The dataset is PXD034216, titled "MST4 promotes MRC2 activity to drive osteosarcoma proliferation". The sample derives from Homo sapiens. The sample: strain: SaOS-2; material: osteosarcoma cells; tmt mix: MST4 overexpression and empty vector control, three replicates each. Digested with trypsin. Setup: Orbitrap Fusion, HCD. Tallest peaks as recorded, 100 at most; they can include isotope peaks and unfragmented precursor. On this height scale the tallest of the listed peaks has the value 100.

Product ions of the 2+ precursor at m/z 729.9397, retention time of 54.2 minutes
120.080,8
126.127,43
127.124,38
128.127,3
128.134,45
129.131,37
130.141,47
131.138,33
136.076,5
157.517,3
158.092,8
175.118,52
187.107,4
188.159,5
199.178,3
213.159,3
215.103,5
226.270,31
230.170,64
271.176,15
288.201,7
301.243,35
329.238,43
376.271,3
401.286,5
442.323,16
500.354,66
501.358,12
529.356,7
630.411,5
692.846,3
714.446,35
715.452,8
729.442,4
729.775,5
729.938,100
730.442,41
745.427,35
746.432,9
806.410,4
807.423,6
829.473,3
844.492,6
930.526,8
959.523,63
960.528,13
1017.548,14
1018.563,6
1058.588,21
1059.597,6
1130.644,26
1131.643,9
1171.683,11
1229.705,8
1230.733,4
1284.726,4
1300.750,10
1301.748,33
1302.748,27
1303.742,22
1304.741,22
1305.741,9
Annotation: 175.118 [y1]; 288.201 [y2]; 401.286 [y3]; 500.354 [y4]; 714.446 [y6]; 829.473 [y7]; 930.526 [y8]; 1017.548 [y9]; 1130.644 [y10]; 329.238 [b1]; 442.323 [b2]; 529.356 [b3]; 630.411 [b4]; 745.427 [b5]; 844.492 [b6]; 959.523 [b7]; 1058.588 [b8]; 1171.683 [b9]; 158.092 [y1-NH3]; 271.176 [y2-NH3]; 301.243 [a1]; 729.938 [parent++]; 187.107 [int. DV-CO]; 213.159 [int. VI]; 215.103 [int. DV]; 230.170 [cleaved tag]; 126.127 [reporter ion]; 127.124 [reporter ion]; 128.127 [reporter ion]; 128.134 [reporter ion]; 129.131 [reporter ion]; 130.141 [reporter ion]; 131.138 [reporter ion]; 501.358 [y4 13C]; 715.452 [y6 13C]; 730.442 [parent++ 13C]; 746.432 [b5 13C]; 960.528 [b7 13C]; 1059.597 [b8 13C]; 1131.643 [y10 13C]
Best candidate: [TMT6plex]-VLSTDVDVILR
Probability correct: 0.99
Modified residues: a TMT 6/10/11-plex tag on the N-terminus; Chemical formula: C62[13C]4H116N15[15N]O20; Monoisotopic mass: 1457.8656 Da; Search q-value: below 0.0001; Taxon: Homo sapiens